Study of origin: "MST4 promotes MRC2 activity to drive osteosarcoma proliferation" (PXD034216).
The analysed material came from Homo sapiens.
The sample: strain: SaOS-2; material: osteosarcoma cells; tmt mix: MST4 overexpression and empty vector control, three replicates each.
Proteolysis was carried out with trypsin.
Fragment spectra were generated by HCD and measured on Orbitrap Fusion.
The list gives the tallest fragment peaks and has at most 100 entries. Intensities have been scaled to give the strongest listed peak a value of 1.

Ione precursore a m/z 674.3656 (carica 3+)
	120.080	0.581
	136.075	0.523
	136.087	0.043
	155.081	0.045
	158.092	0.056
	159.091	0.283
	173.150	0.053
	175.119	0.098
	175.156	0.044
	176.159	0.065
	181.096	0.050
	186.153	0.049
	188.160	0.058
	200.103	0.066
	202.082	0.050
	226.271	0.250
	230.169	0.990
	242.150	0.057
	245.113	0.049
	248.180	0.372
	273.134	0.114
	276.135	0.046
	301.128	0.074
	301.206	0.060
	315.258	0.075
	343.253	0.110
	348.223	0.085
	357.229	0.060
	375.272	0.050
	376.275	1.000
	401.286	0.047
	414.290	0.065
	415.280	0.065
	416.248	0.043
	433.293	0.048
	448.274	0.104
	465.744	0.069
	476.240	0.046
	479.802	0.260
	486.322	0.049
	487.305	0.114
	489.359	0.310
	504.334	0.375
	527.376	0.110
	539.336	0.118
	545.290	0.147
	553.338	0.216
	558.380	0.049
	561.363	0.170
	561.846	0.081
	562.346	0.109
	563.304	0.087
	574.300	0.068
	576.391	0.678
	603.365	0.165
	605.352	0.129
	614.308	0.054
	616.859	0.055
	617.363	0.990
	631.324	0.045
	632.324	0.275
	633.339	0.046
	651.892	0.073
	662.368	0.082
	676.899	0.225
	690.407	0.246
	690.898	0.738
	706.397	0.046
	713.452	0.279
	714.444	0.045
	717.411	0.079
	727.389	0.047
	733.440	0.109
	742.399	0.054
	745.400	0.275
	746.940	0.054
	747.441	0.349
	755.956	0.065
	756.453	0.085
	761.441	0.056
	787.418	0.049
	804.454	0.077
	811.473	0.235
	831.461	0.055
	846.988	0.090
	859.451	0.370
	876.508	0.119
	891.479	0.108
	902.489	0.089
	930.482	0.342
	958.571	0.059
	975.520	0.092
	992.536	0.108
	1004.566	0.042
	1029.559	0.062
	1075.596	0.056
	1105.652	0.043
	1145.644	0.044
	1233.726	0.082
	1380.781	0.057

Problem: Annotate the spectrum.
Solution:
* 376.28 = y1 +K(tmt)
* 504.33 = y2 +Q
* 690.41 = y3 +W
* 804.45 = y4 +N
* 891.48 = y5 +S
* 992.54 = y6 +T
* 416.25 = b1 +(tmt)-W
* 545.29 = b2 +E
* 632.32 = b3 +S
* 745.40 = b4 +L
* 859.45 = b5 +N
* 930.48 = b6 +A
* 1029.56 = b7 +V
* 486.32 = y2-H2O
* 487.31 = y2-NH3
* 787.42 = y4-NH3
* 975.52 = y6-NH3
* 614.31 = b3-H2O
* 727.39 = b4-H2O
* 717.41 = a4
* 902.49 = a6
* 159.09 = W immonium
* 230.17 = cleaved tag

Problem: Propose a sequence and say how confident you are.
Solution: {"(tmt)-WESLNAVTSNWQK(tmt)": "99%"}

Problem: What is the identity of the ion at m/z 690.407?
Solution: You are looking at y3 at m/z 690.407, which corresponds to the last 3 residues (WQK), charge 1+.

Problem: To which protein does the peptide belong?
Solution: Utrophin (UTRN, P46939), residues 2672 to 2684.